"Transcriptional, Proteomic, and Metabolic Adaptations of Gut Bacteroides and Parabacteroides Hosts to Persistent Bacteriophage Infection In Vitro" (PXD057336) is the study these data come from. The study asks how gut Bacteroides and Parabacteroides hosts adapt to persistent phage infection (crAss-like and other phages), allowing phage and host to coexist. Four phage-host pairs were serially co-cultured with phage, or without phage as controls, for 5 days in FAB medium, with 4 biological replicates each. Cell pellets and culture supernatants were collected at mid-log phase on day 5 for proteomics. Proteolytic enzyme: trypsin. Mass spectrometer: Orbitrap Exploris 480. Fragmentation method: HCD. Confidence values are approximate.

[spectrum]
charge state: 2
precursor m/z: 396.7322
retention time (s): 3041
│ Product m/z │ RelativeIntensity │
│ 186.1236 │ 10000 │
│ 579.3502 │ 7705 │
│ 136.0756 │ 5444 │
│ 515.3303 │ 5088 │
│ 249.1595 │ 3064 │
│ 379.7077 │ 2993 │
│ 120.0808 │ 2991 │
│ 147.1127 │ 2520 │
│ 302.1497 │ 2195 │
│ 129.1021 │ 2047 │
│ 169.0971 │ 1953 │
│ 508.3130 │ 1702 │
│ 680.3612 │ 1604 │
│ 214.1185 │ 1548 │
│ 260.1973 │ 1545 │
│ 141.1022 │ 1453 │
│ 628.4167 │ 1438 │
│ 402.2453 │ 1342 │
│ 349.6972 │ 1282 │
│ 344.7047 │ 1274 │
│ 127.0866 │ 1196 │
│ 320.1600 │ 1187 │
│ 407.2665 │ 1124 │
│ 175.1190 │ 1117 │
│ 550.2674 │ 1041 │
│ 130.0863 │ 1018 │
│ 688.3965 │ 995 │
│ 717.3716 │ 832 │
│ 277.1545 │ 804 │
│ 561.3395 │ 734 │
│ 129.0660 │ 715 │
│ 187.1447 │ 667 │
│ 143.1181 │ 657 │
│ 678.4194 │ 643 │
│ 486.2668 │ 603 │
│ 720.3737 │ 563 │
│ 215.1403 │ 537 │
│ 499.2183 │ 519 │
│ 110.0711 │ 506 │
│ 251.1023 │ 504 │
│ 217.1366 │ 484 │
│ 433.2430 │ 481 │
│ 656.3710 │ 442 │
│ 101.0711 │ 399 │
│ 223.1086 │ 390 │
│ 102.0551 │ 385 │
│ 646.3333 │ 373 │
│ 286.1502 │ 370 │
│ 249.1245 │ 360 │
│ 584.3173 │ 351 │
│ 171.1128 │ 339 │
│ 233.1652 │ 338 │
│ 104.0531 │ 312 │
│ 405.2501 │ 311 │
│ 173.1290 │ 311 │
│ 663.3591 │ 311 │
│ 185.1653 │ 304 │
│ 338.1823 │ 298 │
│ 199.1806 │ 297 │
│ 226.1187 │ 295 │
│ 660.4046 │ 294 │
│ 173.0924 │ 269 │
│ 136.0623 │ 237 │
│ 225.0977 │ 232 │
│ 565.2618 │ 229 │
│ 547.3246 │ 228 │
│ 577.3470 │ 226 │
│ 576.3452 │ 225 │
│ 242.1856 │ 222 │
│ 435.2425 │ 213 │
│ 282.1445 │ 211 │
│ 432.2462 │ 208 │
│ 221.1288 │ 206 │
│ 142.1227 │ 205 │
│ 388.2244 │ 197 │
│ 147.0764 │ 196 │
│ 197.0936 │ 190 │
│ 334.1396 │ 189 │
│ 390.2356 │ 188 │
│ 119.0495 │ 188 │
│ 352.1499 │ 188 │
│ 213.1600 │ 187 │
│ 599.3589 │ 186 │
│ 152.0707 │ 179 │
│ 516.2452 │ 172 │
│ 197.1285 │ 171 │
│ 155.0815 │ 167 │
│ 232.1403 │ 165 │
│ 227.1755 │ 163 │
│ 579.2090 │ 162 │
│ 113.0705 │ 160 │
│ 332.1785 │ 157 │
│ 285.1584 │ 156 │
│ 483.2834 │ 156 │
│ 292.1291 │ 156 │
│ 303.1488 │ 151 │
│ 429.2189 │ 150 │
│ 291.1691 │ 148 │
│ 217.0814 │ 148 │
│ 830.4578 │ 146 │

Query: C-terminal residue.
Residue: lysine (K).

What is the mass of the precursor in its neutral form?
First m/z − 1.00728, then × 2: 791.450 Da.

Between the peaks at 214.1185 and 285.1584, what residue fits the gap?
The observed gap, 71.0399, agrees with the residue mass of alanine (A), 71.0371.

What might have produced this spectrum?
NVATFIK - strong

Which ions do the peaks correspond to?
147.1127 (y1), 260.1973 (y2), 407.2665 (y3), 508.3130 (y4), 579.3502 (y5), 678.4194 (y6), 214.1185 (b2), 285.1584 (b3), 129.1021 (y1-H2O), 130.0863 (y1-NH3), 242.1856 (y2-H2O), 390.2356 (y3-NH3), 561.3395 (y5-H2O), 660.4046 (y6-H2O), 197.0936 (b2-NH3), 516.2452 (b5-NH3), 186.1236 (a2), 388.2244 (precursor-NH3++), 302.1497 (internal ATF-H2O), 320.1600 (internal ATF), 433.2430 (internal ATFI), 120.0808 (F immonium)

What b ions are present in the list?
b2 and b3.

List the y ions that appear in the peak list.
y1, y2, y3, y4, y5 and y6.